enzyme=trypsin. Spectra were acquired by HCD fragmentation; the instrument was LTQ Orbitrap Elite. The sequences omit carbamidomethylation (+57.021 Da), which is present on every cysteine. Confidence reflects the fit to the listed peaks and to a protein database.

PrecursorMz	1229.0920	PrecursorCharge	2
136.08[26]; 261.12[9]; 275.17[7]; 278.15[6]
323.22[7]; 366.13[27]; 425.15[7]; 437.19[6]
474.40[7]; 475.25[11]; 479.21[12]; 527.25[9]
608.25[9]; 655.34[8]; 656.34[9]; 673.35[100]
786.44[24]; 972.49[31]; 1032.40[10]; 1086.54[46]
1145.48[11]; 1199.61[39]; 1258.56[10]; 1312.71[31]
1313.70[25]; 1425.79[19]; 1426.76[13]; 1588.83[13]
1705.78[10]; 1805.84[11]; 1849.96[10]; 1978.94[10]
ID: SDYLETCYLLLNGELPTAEQK
Conf.: 99%
PTMs: only the fixed ones
Chemical formula: C108H169N25O38S
Cleavages seen: 13 of 20
Precursor neutral mass: 2456.169 Da
Order not fixed by the main ion series: S1-Y3, T6-C7, G13-E14, P16-T17, A18-E19, Q20-K21
Fragment annotation:
136.08[26] = imm Y; 261.12[9] = ?; 275.17[7] = y2+; 278.15[6] = ?
323.22[7] = ?; 366.13[27] = b3+; 425.15[7] = TCY internal; 437.19[6] = ?
474.40[7] = ?; 475.25[11] = y4+; 479.21[12] = b4+; 527.25[9] = ?
608.25[9] = b5+; 655.34[8] = y6-H2O+; 656.34[9] = ?; 673.35[100] = y6+
786.44[24] = y7+; 972.49[31] = y9+; 1032.40[10] = b8+; 1086.54[46] = y10+
1145.48[11] = b9+; 1199.61[39] = y11+; 1258.56[10] = b10+; 1312.71[31] = y12+
1313.70[25] = ?; 1425.79[19] = y13+; 1426.76[13] = ?; 1588.83[13] = y14+
1705.78[10] = ?; 1805.84[11] = ?; 1849.96[10] = y16+; 1978.94[10] = ?